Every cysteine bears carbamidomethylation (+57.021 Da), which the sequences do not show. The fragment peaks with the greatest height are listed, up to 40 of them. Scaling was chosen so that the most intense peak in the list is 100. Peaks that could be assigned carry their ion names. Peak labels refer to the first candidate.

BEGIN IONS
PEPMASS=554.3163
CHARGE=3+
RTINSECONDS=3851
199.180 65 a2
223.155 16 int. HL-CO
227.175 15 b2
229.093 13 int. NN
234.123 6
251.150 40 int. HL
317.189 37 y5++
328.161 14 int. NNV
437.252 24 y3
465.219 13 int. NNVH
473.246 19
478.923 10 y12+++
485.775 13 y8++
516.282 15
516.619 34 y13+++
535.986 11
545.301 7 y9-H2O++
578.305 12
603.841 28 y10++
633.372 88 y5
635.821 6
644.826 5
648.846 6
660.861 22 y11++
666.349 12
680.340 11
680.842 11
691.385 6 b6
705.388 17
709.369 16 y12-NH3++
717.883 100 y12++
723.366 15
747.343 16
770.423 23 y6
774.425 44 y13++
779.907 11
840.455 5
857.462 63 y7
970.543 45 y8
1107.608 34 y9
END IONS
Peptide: LLNNVHLSHPVYVR
Confidence: 0.99
Runners-up: none
Modifications: none; Molecular formula: C76H121N23O19; Monoisotopic mass: 1659.9209 Da; From protein: Parafibromin (CDC73, Q6P1J9); Location: 63-76; Neutral mass: 1659.927 Da; Stretches of unproven order: P10-V11, Y12-R14

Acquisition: Species: Homo sapiens. Recorded for this sample: run type: fraction series; material: cell lysate tryptic digest; method: 2D SCX-RP UHPLC-MS/MS, long gradients; fraction: SCX 500 mM salt step. Ion dissociation was performed by HCD.